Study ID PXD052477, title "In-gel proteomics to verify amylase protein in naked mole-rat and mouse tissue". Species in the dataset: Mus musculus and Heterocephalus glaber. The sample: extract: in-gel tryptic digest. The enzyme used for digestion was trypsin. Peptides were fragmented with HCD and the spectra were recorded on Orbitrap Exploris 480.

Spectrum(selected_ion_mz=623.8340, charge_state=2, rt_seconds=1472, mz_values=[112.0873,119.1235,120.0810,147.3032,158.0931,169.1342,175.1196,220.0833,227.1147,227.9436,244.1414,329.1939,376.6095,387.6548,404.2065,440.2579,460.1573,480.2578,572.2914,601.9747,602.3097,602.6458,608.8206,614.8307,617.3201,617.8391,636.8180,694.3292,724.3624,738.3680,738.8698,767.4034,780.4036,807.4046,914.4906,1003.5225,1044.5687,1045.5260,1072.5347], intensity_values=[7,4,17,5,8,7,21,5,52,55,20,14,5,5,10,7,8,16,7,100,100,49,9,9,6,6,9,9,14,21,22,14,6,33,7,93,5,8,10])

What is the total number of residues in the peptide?
The peptide has 11 residues.

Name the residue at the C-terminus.
Residue: arginine (R).

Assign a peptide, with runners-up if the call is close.
SRPVPTEFSAR
Reliability: confident, 98%
Competing matches: none in contention

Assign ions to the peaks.
* 1003.5225 = y9
* 227.1147 = b2-NH3
* 807.4046 = y7
* 175.1196 = y1
* 244.1414 = b2
* 120.0810 = imm(F)
* 480.2578 = y4
* 767.4034 = b7
* 1072.5347 = b10
* 404.2065 = y7^2
* 614.8307 = precursor-H2O^2
* 158.0931 = y1-NH3
* 440.2579 = b4
* 112.0873 = imm(R-NH3)
* 914.4906 = b8

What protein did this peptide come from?
Sulfurtransferase (Mpst, A0AAX6P7S0, Heterocephalus glaber), residues 169 to 179 (shared; other genes: 1).